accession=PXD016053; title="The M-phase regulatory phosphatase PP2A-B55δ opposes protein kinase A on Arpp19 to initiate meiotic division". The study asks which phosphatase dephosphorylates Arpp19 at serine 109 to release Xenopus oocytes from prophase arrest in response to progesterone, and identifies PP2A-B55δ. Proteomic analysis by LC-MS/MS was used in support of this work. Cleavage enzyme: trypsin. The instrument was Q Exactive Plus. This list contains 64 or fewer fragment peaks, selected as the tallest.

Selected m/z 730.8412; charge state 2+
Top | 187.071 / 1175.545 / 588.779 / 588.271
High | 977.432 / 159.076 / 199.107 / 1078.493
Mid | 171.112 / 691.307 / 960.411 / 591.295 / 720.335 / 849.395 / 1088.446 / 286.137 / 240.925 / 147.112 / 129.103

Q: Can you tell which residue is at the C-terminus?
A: It is lysine (K).

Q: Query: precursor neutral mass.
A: The neutral mass is 1459.668 Da, from (m/z − 1.00728) × 2.

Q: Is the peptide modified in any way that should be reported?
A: No.

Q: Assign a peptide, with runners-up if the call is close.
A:
  DAVPTQEESDLEK - 0.99

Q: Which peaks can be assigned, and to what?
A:
129.103: y1-H2O+
147.112: y1+
159.076: a2+
171.112: int(AV)
187.071: b2+
199.107: int(PT)
286.137: b3+
588.271: y10++
591.295: y5+
720.335: y6+
849.395: y7+
960.411: y8-NH3+
977.432: y8+
1078.493: y9+
1175.545: y10+

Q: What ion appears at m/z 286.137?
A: At m/z 286.137 the ion is b3+, which denotes the first 3 residues (DAV), charge 1+.

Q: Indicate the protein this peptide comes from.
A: Cytoplasmic dynein 1 intermediate chain 2 (dync1i2.L, A0A1L8EW87), residues 42 to 54 (other genes whose proteins hold it: 3).

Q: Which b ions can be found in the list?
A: b2 and b3.